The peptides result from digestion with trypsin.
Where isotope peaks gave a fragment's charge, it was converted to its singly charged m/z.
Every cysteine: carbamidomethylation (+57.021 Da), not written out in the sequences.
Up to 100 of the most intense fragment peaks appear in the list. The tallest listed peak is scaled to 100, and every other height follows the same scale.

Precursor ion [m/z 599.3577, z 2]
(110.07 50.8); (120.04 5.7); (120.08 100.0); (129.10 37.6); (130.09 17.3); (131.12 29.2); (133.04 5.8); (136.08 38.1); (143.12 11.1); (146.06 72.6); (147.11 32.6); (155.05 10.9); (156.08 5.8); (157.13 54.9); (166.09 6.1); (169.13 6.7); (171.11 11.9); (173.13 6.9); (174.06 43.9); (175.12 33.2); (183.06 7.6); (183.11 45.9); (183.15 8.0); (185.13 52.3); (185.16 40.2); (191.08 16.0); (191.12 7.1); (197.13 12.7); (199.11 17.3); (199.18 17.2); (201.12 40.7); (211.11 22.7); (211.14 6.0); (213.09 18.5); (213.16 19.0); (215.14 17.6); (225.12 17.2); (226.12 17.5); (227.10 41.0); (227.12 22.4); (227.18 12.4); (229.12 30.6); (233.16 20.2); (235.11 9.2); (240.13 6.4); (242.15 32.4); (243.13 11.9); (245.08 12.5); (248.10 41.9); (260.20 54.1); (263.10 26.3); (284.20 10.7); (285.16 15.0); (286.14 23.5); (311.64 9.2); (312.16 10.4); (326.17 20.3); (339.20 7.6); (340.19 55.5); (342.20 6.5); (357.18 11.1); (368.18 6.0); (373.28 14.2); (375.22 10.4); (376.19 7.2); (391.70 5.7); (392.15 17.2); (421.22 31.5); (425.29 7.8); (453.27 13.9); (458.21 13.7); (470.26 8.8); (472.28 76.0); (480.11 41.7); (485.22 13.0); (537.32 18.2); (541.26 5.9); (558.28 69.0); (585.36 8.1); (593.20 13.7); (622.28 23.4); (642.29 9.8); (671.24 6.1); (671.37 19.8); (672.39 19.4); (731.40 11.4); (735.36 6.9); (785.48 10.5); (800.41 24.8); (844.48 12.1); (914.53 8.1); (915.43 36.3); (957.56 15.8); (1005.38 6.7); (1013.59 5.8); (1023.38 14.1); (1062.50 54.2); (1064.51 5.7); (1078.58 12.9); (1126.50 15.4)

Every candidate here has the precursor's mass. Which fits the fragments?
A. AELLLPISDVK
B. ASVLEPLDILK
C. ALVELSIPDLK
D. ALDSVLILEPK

Selected: C, ALVELSIPDLK. Matching b and y ions: 1 for A, 3 for B, 11 for C and 3 for D.

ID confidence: confident, 99%
Peak assignments: 129.10 -> y1-H2O, 130.09 -> y1-NH3, 147.11 -> y1, 157.13 -> a2, 185.13 -> b2, 260.20 -> y2, 284.20 -> b3, 375.22 -> y3, 472.28 -> y4, 585.36 -> y5, 672.39 -> y6, 785.48 -> y7, 914.53 -> y8, 1013.59 -> y9